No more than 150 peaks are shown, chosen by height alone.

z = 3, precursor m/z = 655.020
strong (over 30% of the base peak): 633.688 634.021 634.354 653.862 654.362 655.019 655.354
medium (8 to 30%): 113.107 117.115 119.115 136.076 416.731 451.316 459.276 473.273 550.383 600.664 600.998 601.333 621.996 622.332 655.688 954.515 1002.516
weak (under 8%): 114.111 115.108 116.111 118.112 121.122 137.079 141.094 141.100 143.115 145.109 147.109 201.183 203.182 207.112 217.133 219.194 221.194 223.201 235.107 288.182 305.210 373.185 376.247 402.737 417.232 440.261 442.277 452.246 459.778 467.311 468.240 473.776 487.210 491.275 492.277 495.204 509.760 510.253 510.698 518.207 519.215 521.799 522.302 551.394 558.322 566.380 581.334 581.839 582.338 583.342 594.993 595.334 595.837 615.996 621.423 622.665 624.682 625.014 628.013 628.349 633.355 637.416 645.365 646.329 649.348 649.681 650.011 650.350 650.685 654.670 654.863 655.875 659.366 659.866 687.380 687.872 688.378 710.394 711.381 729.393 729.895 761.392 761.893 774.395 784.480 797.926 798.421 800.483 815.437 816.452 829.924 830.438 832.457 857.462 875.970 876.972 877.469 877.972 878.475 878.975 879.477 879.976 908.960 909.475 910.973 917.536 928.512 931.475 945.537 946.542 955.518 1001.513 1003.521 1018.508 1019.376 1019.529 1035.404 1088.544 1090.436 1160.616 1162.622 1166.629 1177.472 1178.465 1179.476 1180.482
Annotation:
- tag reporter, 113.11
- tag reporter, 114.11
- tag reporter, 115.11
- tag reporter, 116.11
- tag reporter, 117.12
- tag reporter, 118.11
- tag reporter, 119.12
- tag reporter, 121.12
- b2(2+), 288.18
- intact tag, 305.21
- b4(2+), 416.73
- b4(2+) 13C, 417.23
- y4, 442.28
- b5(2+), 473.27
- b5(2+) 13C, 473.78
- y9(2+), 509.76
- b6(2+), 521.80
- b6(2+) 13C, 522.30
- b2-NH3, 558.32
- y6-CH4SO, 582.34
- y6-CH4SO 13C, 583.34
- b7(2+), 595.33
- b7(2+) 13C, 595.84
- p-CH4SO(3+), 633.69
- p-CH4SO(3+) 13C, 634.02
- p-CH4SO(3+) 13C2, 634.35
- y6, 646.33
- p-NH3(3+), 649.35
- p-NH3(3+) 13C, 649.68
- p-NH3(3+) 13C2, 650.01
- p-NH3(3+) 13C3, 650.35
- p(3+), 655.02
- p(3+) 13C, 655.35
- p(3+) 13C2, 655.69
- b8(2+), 659.37
- b8(2+) 13C, 659.87
- b3-NH3, 687.38
- b9(2+), 687.87
- b9(2+) 13C, 688.38
- y7-CH4SO, 710.39
- b10(2+), 761.39
- b10(2+) 13C, 761.89
- y7, 774.40
- b4-NH3, 815.44
- b4, 832.46
- y8-CH4SO, 857.46
- b5-NH3, 928.51
- b5, 945.54
- b5 13C, 946.54
- y9-CH4SO, 954.52
- y9-CH4SO 13C, 955.52
- y9, 1018.51
Top candidate: [iTRAQ8plex]-NREQLPFQGM[Oxidation]PARV
Confidence: 0.99
PTMs: an iTRAQ 8-plex tag on the N-terminus and oxidation on M10 | Calculated mass: 1962.0412 Da | Backbone bonds with an ion: 8 of 13 | Protein match: AAA+ ATPase domain-containing protein (PHATRDRAFT_17504, B7FPI1)

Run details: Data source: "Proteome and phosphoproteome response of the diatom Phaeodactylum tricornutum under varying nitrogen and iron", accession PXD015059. The sample originates from Phaeodactylum tricornutum. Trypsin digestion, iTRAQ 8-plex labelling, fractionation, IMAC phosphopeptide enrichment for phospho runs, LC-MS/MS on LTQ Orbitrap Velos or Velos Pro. Sample details: material: cells. Cleavage enzyme: trypsin. Measurements were performed with LTQ Orbitrap Velos as the instrument.